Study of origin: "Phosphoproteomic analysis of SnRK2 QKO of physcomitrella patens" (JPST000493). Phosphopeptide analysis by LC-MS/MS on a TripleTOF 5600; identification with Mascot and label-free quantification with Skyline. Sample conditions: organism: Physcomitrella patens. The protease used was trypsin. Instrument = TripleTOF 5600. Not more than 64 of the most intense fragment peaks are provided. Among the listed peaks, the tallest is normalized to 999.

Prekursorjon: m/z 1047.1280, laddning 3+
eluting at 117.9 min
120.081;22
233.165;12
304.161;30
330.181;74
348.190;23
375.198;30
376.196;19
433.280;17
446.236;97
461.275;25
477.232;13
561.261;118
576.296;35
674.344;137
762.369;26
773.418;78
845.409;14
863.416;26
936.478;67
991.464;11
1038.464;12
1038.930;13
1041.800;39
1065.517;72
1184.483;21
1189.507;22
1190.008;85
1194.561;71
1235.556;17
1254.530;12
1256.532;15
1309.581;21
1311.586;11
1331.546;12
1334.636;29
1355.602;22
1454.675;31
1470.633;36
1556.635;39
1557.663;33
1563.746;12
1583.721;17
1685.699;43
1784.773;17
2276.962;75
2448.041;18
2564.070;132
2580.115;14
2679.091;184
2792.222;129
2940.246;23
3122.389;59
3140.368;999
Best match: VTFLDGETGAENVVEC(+57.02)SDEEYVLDAAER, carrying a sodium ion in place of a proton (+21.982 Da) at an undetermined site
Conf.: 90%
Observed mass: 3138.362 Da
Labelled peaks: y24 (2679.091), y6 (674.344), y23 (2564.070), y25 (2792.222), y5 (561.261), y4 (446.236), y7 (773.418), y20 (2276.962), b3-H2O (330.181), y9 (1065.517), y10 (1194.561), y8 (936.478), y14 (1685.699), y13 (1556.635), b5 (576.296), b14 (1454.675), y2 (304.161), y3 (375.198), b8 (863.416), b7 (762.369), b4 (461.275), b3 (348.190), b13 (1355.602), y21++ (1189.507), F immonium (120.081), y11 (1309.581), b22-H2O (2448.041), b15 (1583.721), y15 (1784.773), a4 (433.280), b12 (1256.532), b8-H2O (845.409), internal TFLD (477.232), y24-NH3++ (1331.546), b10 (991.464)